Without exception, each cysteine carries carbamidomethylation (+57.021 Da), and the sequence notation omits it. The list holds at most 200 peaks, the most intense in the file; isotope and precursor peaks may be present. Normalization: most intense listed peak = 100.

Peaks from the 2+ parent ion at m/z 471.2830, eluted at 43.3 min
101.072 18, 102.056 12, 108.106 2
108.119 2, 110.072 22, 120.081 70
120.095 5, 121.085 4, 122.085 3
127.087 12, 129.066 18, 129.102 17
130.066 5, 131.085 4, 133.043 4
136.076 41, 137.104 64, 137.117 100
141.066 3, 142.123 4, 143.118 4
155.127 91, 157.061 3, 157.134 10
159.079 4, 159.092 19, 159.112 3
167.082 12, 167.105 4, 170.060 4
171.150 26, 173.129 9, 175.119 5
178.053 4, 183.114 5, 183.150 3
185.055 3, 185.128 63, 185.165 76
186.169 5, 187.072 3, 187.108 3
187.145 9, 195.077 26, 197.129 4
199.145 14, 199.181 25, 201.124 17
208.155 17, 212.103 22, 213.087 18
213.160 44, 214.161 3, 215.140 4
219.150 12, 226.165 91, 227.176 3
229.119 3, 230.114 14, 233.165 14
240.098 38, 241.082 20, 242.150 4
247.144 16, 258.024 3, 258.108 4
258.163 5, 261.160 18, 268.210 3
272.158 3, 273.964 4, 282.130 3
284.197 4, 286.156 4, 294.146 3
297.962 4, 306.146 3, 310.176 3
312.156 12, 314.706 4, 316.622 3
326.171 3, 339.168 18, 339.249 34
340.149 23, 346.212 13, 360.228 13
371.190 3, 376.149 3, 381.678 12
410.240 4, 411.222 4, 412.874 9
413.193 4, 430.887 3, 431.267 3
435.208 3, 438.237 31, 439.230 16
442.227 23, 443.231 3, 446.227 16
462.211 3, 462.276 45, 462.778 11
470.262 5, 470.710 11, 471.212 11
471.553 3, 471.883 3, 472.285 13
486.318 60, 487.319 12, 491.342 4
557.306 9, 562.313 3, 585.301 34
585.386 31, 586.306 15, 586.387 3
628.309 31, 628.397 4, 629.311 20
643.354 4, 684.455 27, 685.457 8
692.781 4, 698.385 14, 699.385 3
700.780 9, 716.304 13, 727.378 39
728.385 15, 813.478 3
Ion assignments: 155.127 y1 +K[Label:13C(6)15N(2)] | 226.165 y2 +A | 339.249 y3 +L | 486.318 y4 +F | 585.386 y5 +V | 684.455 y6 +V | 258.108 b2 +QE | 137.117 y1-H2O | 208.155 y2-H2O | 240.098 b2-H2O | 241.082 b2-NH3 | 339.168 b3-H2O | 340.149 b3-NH3 | 438.237 b4-H2O | 585.301 b5-H2O | 698.385 b6-H2O | 101.072 a1 | 230.114 a2 | 462.276 p-H2O²⁺ | 346.212 int VVF | 360.228 int VFL | 431.267 int VFLA | 102.056 immonium E | 120.081 immonium F | 121.085 immonium F+i | 462.778 p-H2O²⁺+i | 487.319 y4+i | 586.306 b5-H2O+i | 586.387 y5+i | 685.457 y6+i | 699.385 b6-H2O+i
Top hit: QEVVFLAK[Label:13C(6)15N(2)] 0.99
Mods: a heavy SILAC label on K8; Elemental formula: C38[13C]6H72N8[15N]2O12; Monoisotopic mass: 940.5473 Da; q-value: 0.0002; Protein match: Tax1-binding protein 1 (TAX1BP1, Q86VP1); Protein positions: 368-375; Precursor neutral mass: 940.551 Da

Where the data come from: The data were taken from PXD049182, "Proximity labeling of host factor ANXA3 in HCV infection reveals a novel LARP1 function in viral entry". The sample: organism: Homo sapiens; hepatitis C virus; strain: Huh7.5; material: cell lysate streptavidin pull-down; extract: biotinylated proteins, streptavidin enrichment, in-gel trypsin digest. The proteins underwent trypsin digestion. The spectra come from Q Exactive, and fragmentation was by HCD.